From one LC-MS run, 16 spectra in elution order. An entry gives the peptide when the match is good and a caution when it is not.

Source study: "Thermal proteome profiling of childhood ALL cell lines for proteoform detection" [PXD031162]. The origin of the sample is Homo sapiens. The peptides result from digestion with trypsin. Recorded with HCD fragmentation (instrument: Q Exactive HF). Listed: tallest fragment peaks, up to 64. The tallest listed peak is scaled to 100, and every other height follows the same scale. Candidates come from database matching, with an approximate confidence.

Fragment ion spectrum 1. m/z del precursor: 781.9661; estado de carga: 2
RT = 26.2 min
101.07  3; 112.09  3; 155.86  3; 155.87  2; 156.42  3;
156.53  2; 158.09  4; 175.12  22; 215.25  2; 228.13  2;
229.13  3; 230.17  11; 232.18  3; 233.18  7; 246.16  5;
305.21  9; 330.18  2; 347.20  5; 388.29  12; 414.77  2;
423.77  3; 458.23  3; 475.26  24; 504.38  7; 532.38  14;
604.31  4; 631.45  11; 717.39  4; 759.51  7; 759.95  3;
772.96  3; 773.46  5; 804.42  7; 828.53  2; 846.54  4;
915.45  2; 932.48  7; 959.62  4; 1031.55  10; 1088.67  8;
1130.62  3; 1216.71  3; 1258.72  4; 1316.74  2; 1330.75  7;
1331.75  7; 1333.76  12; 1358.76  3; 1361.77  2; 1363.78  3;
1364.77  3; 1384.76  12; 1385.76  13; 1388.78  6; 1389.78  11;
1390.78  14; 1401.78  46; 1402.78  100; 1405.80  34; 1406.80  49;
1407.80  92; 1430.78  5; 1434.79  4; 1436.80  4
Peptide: [TMTpro]-KVVQSLEQTAR 60%; alternatively K[TMTpro]VVQSLEQTAR 40%
Localization is not certain.
Species: Homo sapiens
Ions assigned (top candidate): imm(Q) at 101.07; imm(R-NH3) at 112.09; y1-NH3 at 158.09; y1 at 175.12; y2-NH3 at 229.13; y2 at 246.16; whole tag at 305.21; y3-NH3 at 330.18; y3 at 347.20; b5-H2O^2+ at 414.77; b5^2+ at 423.77; y4 at 475.26; a2 at 504.38; b2 at 532.38; y5 at 604.31; b3 at 631.45; y6 at 717.39; b4 at 759.51; prec-H2O^2+ at 772.96; prec-NH3^2+ at 773.46; y7 at 804.42; b5-H2O at 828.53; b5 at 846.54; y8-NH3 at 915.45; y8 at 932.48; b6 at 959.62; y9 at 1031.55; b7 at 1088.67; y10 at 1130.62; b8 at 1216.71

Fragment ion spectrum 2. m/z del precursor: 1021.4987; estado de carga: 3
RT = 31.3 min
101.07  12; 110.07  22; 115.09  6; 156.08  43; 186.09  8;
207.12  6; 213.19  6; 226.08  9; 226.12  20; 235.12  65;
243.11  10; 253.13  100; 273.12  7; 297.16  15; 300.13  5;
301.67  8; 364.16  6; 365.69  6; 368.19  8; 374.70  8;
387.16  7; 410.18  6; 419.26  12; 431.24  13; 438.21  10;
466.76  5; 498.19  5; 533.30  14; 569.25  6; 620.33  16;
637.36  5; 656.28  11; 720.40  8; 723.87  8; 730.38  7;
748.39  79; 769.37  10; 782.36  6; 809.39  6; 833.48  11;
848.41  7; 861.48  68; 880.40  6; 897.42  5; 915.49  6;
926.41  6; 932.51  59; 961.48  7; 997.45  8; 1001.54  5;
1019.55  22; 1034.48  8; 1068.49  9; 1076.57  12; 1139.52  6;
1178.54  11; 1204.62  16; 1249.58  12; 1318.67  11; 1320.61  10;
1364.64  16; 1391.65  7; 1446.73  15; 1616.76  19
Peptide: [TMTpro]-NNSQIASGQNQPQAAAGSHQLSMGQPH 99%
Matched intensity: 83% | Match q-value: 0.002 | Species: Homo sapiens | Order not shown by the fragments: P12-Q13, G17-S18, G24-Q25
Ions assigned: imm(Q) at 101.07; imm(H) at 110.07; y1 at 156.08; int. GQ at 186.09; int. QP at 226.12; y2-H2O at 235.12; int. QN at 243.11; y2 at 253.13; int. SGQ at 273.12; int. PQA at 297.16; int. GQN at 300.13; y3-NH3 at 364.16; int. PQAA at 368.19; int. SGQN at 387.16; int. GSHQ at 410.18; b1 at 419.26; y4 at 438.21; b2 at 533.30; y5 at 569.25; b3 at 620.33; y6 at 656.28; b4-H2O at 730.38; b4 at 748.39; y7 at 769.37; a5 at 833.48; b5 at 861.48; y8-NH3 at 880.40; y8 at 897.42; b6-NH3 at 915.49; b6 at 932.51; b7-H2O at 1001.54; b7 at 1019.55; y9 at 1034.48; b8 at 1076.57; y11 at 1178.54; b9 at 1204.62; y12 at 1249.58; b10 at 1318.67; y13 at 1320.61; y14 at 1391.65; b11 at 1446.73; y16 at 1616.76

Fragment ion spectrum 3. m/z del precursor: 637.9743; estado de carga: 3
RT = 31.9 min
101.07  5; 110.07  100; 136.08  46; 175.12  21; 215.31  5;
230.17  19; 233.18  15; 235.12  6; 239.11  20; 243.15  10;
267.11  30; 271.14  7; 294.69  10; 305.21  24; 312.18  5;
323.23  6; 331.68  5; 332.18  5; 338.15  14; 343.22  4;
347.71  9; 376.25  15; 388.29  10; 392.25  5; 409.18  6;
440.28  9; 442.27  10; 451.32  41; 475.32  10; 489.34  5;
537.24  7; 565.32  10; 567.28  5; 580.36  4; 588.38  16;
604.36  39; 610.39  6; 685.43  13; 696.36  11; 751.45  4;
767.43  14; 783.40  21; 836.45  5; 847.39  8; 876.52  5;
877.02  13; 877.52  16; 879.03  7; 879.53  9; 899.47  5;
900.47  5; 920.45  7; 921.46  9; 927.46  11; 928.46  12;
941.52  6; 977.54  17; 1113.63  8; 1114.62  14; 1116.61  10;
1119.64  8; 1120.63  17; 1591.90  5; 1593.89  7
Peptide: [TMTpro]-ALDYC[Carbamidomethyl]HSM[Oxidation]GIMHR picked at isotope +1 55%; alternatively [TMTpro]-ALDYC[Carbamidomethyl]HSMGIM[Oxidation]HR picked at isotope +1 40%
Localization is not certain.
Ions assigned (top candidate): imm(H) at 110.07; imm(Y) at 136.08; y1 at 175.12; whole tag at 305.21; y2 at 312.18; b1 at 376.25; b2 at 489.34; b7-H2O^2+ at 567.28; b3 at 604.36; y6-CH4SO at 696.36; b4 at 767.43; y7-CH4SO at 783.40; y7 at 847.39; a5 at 899.47; a5 isotope at 900.47; y8-CH4SO at 920.45; y8-CH4SO isotope at 921.46; b5 at 927.46; b5 isotope at 928.46

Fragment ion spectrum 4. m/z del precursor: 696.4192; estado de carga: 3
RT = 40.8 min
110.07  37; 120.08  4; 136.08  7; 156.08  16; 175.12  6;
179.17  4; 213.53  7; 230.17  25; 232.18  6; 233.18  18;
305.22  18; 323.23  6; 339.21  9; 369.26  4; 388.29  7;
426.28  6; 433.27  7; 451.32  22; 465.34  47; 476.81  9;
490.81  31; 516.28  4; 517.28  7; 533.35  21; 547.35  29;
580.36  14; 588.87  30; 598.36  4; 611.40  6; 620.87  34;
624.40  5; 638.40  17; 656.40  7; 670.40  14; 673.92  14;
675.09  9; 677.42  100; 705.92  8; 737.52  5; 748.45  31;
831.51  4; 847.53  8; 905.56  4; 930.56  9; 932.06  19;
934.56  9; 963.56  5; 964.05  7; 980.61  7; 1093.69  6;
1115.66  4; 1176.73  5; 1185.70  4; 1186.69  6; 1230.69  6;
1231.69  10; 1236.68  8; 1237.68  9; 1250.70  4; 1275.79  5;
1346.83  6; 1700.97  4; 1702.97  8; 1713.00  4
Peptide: no reliable match

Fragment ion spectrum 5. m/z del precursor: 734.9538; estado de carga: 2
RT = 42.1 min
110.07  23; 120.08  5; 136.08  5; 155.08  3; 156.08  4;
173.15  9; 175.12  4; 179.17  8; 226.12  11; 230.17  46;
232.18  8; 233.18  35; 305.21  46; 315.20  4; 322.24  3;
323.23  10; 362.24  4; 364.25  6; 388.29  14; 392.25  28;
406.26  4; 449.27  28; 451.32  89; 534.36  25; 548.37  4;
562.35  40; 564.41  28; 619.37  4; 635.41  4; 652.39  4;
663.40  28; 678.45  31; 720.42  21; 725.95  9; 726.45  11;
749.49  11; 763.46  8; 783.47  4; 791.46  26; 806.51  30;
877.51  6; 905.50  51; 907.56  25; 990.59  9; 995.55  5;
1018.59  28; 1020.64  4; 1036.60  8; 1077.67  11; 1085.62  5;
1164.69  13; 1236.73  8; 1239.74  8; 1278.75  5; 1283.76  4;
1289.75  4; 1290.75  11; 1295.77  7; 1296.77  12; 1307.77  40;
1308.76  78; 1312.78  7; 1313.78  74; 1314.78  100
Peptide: [TMTpro]-SGLTGANIK[TMTpro] 50%; alternatively [TMTpro]-SGLTGANLK[TMTpro] 50%
I/L variants: identical fragment masses.
Ions assigned (top candidate): whole tag at 305.21; a1 at 364.25; b1 at 392.25; b2 at 449.27; y1 at 451.32; a3 at 534.36; b3 at 562.35; y2 at 564.41; a4 at 635.41; b4 at 663.40; y3 at 678.45; b5 at 720.42; prec-H2O^2+ at 725.95; prec-NH3^2+ at 726.45; y4 at 749.49; a6 at 763.46; b6 at 791.46; y5 at 806.51; a7 at 877.51; b7 at 905.50; y6 at 907.56; a8 at 990.59; b8 at 1018.59; y7 at 1020.64; y8 at 1077.67

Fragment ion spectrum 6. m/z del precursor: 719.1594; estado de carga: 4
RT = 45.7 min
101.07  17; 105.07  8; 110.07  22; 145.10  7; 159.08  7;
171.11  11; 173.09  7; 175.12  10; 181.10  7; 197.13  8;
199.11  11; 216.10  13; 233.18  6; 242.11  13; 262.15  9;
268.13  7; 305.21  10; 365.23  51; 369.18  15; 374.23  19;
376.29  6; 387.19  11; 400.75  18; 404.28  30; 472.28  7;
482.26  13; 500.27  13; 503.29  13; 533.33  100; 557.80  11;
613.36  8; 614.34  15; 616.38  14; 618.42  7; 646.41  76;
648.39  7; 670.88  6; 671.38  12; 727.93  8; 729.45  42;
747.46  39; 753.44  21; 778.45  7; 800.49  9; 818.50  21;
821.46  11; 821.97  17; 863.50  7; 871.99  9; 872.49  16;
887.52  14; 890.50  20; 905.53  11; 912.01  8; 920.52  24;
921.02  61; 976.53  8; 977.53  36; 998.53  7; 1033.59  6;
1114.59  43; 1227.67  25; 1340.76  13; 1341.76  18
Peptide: [TMTpro]-VEITASQPTSTIILHSHHLQISR picked at isotope +1 99%
Matched intensity: 81% | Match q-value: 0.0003 | Species: Homo sapiens | Order not shown by the fragments: S10-I12, Q20-I21
Ions assigned: imm(Q) at 101.07; imm(H) at 110.07; int. TA-CO at 145.10; int. AS at 159.08; int. PT-CO at 171.11; int. TA at 173.09; y1 at 175.12; int. PT-H2O at 181.10; int. PT at 199.11; int. SQ at 216.10; y2 at 262.15; whole tag at 305.21; a1 at 376.29; int. PTST at 387.19; b1 at 404.28; int. PTSTI at 500.27; y4 at 503.29; b2 at 533.33; y9^2+ at 557.80; int. PTSTII at 613.36; y10^2+ at 614.34; y5 at 616.38; a3 at 618.42; b3 at 646.41; y11^2+ at 670.88; y11^2+ isotope at 671.38; b4-H2O at 729.45; b4 at 747.46; y6 at 753.44; b5-H2O at 800.49; b5 at 818.50; y14^2+ at 821.46; y14^2+ isotope at 821.97; y15^2+ at 871.99; y7-H2O at 872.49; b6-H2O at 887.52; y7 at 890.50; b6 at 905.53; y16^2+ at 920.52; y16^2+ isotope at 921.02; y8 at 977.53; b7 at 1033.59; y9 at 1114.59; y10 at 1227.67; y11 at 1340.76; y11 isotope at 1341.76

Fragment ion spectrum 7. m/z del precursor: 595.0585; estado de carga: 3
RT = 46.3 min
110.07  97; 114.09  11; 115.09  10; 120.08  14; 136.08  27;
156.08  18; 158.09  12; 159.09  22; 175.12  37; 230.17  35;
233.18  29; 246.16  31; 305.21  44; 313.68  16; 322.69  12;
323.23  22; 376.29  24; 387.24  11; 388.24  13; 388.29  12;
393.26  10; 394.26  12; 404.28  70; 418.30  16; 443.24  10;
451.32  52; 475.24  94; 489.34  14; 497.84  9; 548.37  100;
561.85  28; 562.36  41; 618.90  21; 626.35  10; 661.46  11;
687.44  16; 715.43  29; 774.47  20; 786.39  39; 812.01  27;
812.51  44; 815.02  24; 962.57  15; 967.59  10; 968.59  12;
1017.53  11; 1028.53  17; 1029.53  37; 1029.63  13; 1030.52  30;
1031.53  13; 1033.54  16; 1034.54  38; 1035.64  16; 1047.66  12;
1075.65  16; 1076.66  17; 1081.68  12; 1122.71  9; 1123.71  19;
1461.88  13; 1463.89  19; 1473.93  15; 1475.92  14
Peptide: no peptide assigned

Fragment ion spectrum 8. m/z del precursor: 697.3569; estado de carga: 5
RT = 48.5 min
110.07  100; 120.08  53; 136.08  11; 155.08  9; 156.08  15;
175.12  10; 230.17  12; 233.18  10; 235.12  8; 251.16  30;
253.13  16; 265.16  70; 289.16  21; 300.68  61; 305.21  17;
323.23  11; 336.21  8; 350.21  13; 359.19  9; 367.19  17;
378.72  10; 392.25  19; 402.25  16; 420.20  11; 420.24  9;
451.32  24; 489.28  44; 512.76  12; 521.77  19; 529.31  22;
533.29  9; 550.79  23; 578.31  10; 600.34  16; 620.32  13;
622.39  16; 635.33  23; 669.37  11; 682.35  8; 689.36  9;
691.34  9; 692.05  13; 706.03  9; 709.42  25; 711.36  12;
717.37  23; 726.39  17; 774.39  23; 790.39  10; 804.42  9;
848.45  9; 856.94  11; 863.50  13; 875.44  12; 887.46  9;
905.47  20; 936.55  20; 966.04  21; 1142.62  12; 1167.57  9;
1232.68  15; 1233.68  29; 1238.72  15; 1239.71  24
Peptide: [TMTpro]-SHAVGTAGDM[Oxidation]HTLLPGHGALASGFTGPMSLGGR picked at isotope +2 75%; alternatively [TMTpro]-SHAVGTAGDMHTLLP[Oxidation]GHGALASGFTGPMSLGGR picked at isotope +2 15%
Localization is not certain.
Species: Homo sapiens
Ions assigned (top candidate): imm(H) at 110.07; imm(F) at 120.08; int. PG at 155.08; y1 at 175.12; b2^2+ at 265.16; y3 at 289.16; b3^2+ at 300.68; whole tag at 305.21; b4^2+ at 350.21; y7^2+ at 359.19; b5^2+ at 378.72; b1 at 392.25; y4 at 402.25; int. PGHGA at 420.20; b6-H2O^2+ at 420.24; y5 at 489.28; b2 at 529.31; int. PGHGAL at 533.29; b9^2+ at 550.79; b3 at 600.34; y6 at 620.32; y15^2+ at 711.36; y7 at 717.37; y8 at 774.39; y9 at 875.44

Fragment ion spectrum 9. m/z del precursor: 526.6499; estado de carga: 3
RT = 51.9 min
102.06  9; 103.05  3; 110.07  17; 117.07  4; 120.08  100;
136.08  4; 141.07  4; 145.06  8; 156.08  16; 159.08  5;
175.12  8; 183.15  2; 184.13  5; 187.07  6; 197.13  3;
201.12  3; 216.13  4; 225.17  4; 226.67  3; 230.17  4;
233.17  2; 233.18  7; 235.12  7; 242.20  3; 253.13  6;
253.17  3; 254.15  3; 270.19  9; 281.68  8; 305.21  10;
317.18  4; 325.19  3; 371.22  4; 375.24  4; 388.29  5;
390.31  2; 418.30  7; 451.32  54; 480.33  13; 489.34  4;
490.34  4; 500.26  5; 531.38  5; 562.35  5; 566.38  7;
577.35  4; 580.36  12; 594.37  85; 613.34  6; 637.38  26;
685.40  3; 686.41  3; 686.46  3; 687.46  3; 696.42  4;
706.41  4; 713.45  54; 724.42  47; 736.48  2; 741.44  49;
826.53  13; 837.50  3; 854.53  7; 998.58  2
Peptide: RLPLNFLSGEK[TMTpro] 99%
Matched intensity: 79% | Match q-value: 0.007 | Species: Homo sapiens | Order not shown by the fragments: R1-L2
Ions assigned: imm(E) at 102.06; int. SG-CO at 117.07; imm(F) at 120.08; int. SG at 145.06; int. GE-CO at 159.08; b3-H2O^2+ at 175.12; b3^2+ at 184.13; int. GE at 187.07; int. LS at 201.12; a2 at 242.20; b2-NH3 at 253.17; b2 at 270.19; y2-H2O^2+ at 281.68; whole tag at 305.21; int. PLN at 325.19; b6^2+ at 371.22; y1 at 451.32; b4 at 480.33; y2-H2O at 562.35; a5 at 566.38; b5-NH3 at 577.35; y2 at 580.36; b5 at 594.37; y3 at 637.38; y4-H2O at 706.41; a6 at 713.45; y4 at 724.42; b6 at 741.44; a7 at 826.53; y5 at 837.50; b7 at 854.53; b9 at 998.58

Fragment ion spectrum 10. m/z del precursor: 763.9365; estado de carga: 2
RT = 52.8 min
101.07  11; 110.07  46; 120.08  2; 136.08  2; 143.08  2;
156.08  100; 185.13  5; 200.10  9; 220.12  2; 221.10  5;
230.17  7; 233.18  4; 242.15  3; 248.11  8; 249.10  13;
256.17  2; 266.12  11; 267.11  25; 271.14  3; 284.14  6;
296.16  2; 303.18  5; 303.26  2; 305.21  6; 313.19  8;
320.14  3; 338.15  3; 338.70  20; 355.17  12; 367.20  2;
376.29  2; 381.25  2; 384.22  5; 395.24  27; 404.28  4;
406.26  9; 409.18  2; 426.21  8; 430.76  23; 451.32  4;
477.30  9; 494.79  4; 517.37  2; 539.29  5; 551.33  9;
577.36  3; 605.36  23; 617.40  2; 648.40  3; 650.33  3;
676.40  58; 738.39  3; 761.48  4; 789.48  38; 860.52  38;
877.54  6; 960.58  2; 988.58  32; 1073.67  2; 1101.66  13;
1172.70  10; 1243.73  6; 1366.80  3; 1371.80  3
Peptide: [TMTpro]-TAQALAQLAAQH 99%
Matched intensity: 77% | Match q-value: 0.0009 | Species: Homo sapiens | Order not shown by the fragments: none
Ions assigned: imm(Q) at 101.07; imm(H) at 110.07; int. AA at 143.08; y1 at 156.08; int. AL at 185.13; int. AQ at 200.10; int. QL at 242.15; int. ALA at 256.17; y2-H2O at 266.12; y2-NH3 at 267.11; int. AQA at 271.14; y2 at 284.14; whole tag at 305.21; int. QAL at 313.19; y3-NH3 at 338.15; y3 at 355.17; int. AQAL at 384.22; b1 at 406.26; y4-NH3 at 409.18; y4 at 426.21; b2 at 477.30; y5 at 539.29; a3 at 577.36; b3 at 605.36; a4 at 648.40; y6-NH3 at 650.33; b4 at 676.40; y7 at 738.39; a5 at 761.48; b5 at 789.48; b6 at 860.52; a7 at 960.58; b7 at 988.58; a8 at 1073.67; b8 at 1101.66; b9 at 1172.70; b10 at 1243.73; b11 at 1371.80

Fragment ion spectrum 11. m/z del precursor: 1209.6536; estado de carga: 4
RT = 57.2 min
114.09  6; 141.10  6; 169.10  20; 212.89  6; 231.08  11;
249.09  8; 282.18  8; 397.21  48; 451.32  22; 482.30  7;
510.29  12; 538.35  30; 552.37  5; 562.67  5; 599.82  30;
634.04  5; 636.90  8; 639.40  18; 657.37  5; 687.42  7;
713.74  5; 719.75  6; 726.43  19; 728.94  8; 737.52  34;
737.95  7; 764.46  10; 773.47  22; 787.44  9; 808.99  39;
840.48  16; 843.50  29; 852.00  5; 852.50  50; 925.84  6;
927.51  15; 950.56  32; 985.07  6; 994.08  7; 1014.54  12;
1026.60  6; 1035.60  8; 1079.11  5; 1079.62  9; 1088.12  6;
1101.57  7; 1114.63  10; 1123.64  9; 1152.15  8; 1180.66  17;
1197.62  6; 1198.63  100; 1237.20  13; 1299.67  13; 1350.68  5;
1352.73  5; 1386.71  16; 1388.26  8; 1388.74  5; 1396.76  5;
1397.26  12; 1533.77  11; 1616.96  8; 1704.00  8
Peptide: [TMTpro]-K[TMTpro]PHTSLTTAASPVSTSAGGIM[Oxidation]TAPAIDIFSTPSSSNSTSK[TMTpro] picked at isotope +1 99%
Matched intensity: 92% | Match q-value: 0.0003 | Species: Homo sapiens | Order not shown by the fragments: P2-L6, P12-V13, T15-S16, M21-A23, P24-I28
Ions assigned: int. AP-CO at 141.10; int. AP at 169.10; int. M[Oxidation]T-H2O at 231.08; int. M[Oxidation]T at 249.09; int. PAI at 282.18; int. PAID at 397.21; y1 at 451.32; int. PAIDI at 510.29; y2 at 538.35; y9^2+ at 599.82; b13^3+ at 634.04; b6^2+ at 636.90; y3 at 639.40; b7^2+ at 687.42; y4 at 726.43; b8-H2O^2+ at 728.94; b1 at 737.52; b8^2+ at 737.95; b9-H2O^2+ at 764.46; b9^2+ at 773.47; b19^3+ at 787.44; b10^2+ at 808.99; y5 at 840.48; b11-H2O^2+ at 843.50; b11^2+ at 852.50; y6 at 927.51; b13^2+ at 950.56; b14-H2O^2+ at 985.07; b14^2+ at 994.08; y7 at 1014.54; b15-H2O^2+ at 1035.60; b16-H2O^2+ at 1079.11; b16-NH3^2+ at 1079.62; b16^2+ at 1088.12; y8 at 1101.57; b17-H2O^2+ at 1114.63; b17^2+ at 1123.64; b18^2+ at 1152.15; b19^2+ at 1180.66; y9 at 1198.63; b20^2+ at 1237.20; y10 at 1299.67; b22-NH3^2+ at 1352.73; y11 at 1386.71; b23-NH3^2+ at 1388.26; b23^2+ at 1396.76; b23^2+ isotope at 1397.26; y12 at 1533.77; b10 at 1616.96; b11 at 1704.00

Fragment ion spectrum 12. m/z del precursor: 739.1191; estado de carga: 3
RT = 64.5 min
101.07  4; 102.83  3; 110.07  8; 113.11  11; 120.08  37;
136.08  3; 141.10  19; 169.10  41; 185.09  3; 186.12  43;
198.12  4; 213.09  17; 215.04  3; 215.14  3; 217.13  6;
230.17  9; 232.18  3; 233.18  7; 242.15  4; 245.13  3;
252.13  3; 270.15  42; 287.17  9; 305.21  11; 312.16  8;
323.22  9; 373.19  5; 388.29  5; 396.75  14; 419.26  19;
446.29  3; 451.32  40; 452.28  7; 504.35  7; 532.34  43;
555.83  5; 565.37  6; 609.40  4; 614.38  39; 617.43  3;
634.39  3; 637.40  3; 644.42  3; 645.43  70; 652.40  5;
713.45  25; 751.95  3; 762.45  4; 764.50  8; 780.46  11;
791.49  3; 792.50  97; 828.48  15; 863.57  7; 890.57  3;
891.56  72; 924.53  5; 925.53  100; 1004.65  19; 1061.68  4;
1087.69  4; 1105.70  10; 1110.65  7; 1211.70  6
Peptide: [TMTpro]-FAVGIVIGRNGEMIK[TMTpro] picked at isotope +3 40%
Ions assigned: imm(F) at 120.08; whole tag at 305.21; y1 at 451.32; b1 at 452.28; a5 at 764.50; b5 at 792.50; a6 at 863.57; b6 at 891.56; b7 at 1004.65; b8 at 1061.68

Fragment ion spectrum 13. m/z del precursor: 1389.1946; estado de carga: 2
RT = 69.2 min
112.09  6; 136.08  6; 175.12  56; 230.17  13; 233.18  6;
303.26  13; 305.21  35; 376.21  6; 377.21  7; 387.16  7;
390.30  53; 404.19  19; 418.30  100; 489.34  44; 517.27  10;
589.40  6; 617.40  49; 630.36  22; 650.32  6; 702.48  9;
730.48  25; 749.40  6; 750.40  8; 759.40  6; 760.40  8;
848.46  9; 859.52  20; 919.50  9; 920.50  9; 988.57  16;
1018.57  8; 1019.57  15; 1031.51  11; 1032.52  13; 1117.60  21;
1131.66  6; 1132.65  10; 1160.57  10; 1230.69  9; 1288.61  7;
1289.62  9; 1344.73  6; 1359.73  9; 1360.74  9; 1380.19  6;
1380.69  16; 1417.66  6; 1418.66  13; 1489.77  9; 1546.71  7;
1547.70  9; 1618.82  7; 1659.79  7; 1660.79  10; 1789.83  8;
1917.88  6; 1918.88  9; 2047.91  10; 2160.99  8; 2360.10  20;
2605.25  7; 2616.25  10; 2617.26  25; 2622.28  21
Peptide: [TMTpro]-IAQLEEELEEEQ[Deamidated]GNTELINDR 40%; alternatively [TMTpro]-IAQLEEELEEEQGNTELINDR picked at isotope +1 10%; alternatively [TMTpro]-IAQLEEELEEEQGN[Deamidated]TELINDR 10%
Ions assigned (top candidate): imm(R-NH3) at 112.09; y1 at 175.12; whole tag at 305.21; y3-NH3 at 387.16; a1 at 390.30; y3 at 404.19; b1 at 418.30; b2 at 489.34; y4 at 517.27; a3 at 589.40; b3 at 617.40; y5 at 630.36; a4 at 702.48; b4 at 730.48; y6 at 759.40; b5 at 859.52; b6 at 988.57; y9 at 1031.51; y9 isotope at 1032.52; b7 at 1117.60; y10 at 1160.57; b8 at 1230.69; y11 at 1289.62; b9 at 1359.73; b9 isotope at 1360.74; prec-H2O^2+ at 1380.19; prec-NH3^2+ at 1380.69; y12 at 1418.66; y13 at 1547.70; y14 at 1660.79; y15 at 1789.83; y16 at 1918.88; y17 at 2047.91; y18 at 2160.99; y20 at 2360.10

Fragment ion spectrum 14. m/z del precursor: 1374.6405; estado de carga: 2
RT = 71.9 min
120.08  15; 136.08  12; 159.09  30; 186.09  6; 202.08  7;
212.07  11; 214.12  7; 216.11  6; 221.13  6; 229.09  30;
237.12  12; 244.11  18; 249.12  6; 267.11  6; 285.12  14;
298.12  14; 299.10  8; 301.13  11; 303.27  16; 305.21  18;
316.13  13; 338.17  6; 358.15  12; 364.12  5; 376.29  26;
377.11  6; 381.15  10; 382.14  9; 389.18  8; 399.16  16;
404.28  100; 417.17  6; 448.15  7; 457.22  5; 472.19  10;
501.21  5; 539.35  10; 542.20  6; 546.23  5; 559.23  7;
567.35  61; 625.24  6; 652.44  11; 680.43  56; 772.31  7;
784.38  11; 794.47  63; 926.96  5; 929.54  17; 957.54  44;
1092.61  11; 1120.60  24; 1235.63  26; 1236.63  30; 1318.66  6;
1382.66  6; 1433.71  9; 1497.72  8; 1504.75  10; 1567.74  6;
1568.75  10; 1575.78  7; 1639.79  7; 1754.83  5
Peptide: [TMTpro]-VYINYYDM[Oxidation]NAANVGWNNSTFA picked at isotope +1 35%; alternatively [TMTpro]-VYINYYDM[Oxidation]NAAN[Deamidated]VGWNNSTFA 25%; alternatively [TMTpro]-VYINYYDM[Oxidation]NAANVGWN[Deamidated]NSTFA 15%; alternatively [TMTpro]-VYINYYDM[Oxidation]NAANVGWNN[Deamidated]STFA 10%
Species: Homo sapiens
Ions assigned (top candidate): imm(F) at 120.08; imm(Y) at 136.08; imm(W) at 159.09; int. NA at 186.09; int. NS at 202.08; int. NV at 214.12; int. GW-CO at 216.11; int. TF-CO at 221.13; int. NN at 229.09; y2 at 237.12; int. GW at 244.11; int. TF at 249.12; int. NNS-H2O at 298.12; int. WN at 301.13; whole tag at 305.21; int. NNS at 316.13; y3 at 338.17; int. GWN at 358.15; a1 at 376.29; int. DM[Oxidation]N at 377.11; b1 at 404.28; int. NNST at 417.17; int. DM[Oxidation]NA at 448.15; int. NVGW at 457.22; int. GWNN at 472.19; a2 at 539.35; b2 at 567.35; a3 at 652.44; b3 at 680.43; b4 at 794.47; a5 at 929.54; b5 at 957.54; a6 at 1092.61; b6 at 1120.60; b7 at 1235.63; b7 isotope at 1236.63; b8-CH4SO at 1318.66; b8 at 1382.66; b10 at 1567.74; b10 isotope at 1568.75

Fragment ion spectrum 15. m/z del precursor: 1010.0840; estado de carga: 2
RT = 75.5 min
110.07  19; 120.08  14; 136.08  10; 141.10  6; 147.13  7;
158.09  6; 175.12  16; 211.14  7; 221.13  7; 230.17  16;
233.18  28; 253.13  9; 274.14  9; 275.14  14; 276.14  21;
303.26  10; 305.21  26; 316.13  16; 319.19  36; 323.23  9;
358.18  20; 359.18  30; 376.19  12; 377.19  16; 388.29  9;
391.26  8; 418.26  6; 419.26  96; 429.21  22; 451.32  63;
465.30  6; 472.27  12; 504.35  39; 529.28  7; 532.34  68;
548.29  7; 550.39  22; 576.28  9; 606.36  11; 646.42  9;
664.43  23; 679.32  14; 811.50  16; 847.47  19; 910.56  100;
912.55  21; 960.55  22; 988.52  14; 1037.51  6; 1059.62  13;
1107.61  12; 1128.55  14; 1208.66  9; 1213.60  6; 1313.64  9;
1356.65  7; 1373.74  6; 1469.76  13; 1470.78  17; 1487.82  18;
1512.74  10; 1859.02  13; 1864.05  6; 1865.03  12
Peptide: [TMTpro]-NLPW[Dioxidation]LFTFNVK[TMTpro] 90%
Matched intensity: 48% | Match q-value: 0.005 | Species: Homo sapiens | Order not shown by the fragments: P3-W4
Ions assigned: imm(F) at 120.08; int. LP at 211.14; whole tag at 305.21; int. PW[Dioxidation] at 316.13; a1 at 391.26; b1 at 419.26; int. LPW[Dioxidation] at 429.21; y1 at 451.32; a2 at 504.35; b2 at 532.34; y2 at 550.39; int. PW[Dioxidation]LF at 576.28; y3-H2O at 646.42; y3 at 664.43; y4 at 811.50; b4 at 847.47; y5 at 912.55; b5 at 960.55; y6 at 1059.62; b6 at 1107.61; b7 at 1208.66; y8-NH3 at 1373.74; y9 at 1487.82

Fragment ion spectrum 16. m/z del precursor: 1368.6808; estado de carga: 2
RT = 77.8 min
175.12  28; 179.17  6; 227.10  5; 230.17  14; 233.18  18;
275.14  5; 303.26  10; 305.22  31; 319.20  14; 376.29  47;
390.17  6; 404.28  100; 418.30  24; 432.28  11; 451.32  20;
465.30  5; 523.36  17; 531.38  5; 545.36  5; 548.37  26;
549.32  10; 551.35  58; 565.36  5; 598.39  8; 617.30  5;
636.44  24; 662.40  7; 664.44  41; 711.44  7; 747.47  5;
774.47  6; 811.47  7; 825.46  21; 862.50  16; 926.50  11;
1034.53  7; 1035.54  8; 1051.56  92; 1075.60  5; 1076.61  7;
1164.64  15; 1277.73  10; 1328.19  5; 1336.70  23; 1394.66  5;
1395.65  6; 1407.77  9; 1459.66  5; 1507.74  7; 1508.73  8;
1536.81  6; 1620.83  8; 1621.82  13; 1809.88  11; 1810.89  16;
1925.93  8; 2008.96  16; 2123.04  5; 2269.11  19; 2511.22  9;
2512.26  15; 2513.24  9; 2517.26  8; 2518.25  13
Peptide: unassigned